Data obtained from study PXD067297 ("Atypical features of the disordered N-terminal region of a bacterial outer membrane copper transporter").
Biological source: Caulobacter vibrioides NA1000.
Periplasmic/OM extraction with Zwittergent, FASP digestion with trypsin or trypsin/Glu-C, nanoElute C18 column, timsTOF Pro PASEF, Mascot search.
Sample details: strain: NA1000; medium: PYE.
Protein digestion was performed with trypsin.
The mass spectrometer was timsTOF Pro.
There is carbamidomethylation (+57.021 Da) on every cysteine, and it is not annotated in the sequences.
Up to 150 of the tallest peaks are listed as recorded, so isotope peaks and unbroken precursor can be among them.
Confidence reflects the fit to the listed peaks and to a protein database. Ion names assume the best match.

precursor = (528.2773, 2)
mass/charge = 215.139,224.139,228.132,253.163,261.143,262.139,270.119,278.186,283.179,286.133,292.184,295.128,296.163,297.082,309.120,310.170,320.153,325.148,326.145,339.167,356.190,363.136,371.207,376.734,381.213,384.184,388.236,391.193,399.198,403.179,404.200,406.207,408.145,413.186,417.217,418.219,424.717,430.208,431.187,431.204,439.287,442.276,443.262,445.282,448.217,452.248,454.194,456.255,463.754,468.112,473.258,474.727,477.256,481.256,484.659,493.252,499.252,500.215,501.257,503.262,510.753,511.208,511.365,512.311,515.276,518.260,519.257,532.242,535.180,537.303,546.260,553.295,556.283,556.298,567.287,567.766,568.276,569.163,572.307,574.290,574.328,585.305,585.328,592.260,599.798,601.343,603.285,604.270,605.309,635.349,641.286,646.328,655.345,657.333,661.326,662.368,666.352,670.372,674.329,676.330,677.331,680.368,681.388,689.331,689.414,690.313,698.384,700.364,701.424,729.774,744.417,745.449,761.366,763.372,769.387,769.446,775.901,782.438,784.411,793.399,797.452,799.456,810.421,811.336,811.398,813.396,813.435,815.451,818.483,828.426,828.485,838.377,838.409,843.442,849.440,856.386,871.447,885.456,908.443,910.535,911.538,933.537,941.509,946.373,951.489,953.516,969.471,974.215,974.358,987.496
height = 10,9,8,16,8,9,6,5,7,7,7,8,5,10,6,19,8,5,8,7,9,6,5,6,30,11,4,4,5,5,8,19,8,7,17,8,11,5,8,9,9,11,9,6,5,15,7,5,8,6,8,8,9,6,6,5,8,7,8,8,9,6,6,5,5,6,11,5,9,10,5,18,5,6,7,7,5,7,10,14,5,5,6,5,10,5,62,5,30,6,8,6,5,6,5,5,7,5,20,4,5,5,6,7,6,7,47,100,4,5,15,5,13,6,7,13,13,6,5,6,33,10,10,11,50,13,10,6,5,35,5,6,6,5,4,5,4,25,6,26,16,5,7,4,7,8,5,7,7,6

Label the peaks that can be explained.
- 310.170: y2 +YK
- 381.213: y3 +A
- 452.248: y4 +A
- 553.295: y5 +T
- 700.364: y6 +F
- 828.426: y7 +Q
- 941.509: y8 +L
- 228.132: b2 +NL
- 356.190: b3 +Q
- 503.262: b4 +F
- 810.421: y7-H2O
- 811.398: y7-NH3
- 406.207: y7-NH3^2
- 339.167: b3-NH3
- 657.333: b6-H2O
- 391.193: internal FTAA
- 448.217: internal QFTA

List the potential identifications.
NLQFTAAYK
Probability: 99%

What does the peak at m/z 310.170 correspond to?
The ion y2 gives the peak at m/z 310.170; it corresponds to the last 2 residues (YK), charge 1+.

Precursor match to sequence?
A theoretical m/z of 528.2796 puts the error at -4.4 ppm.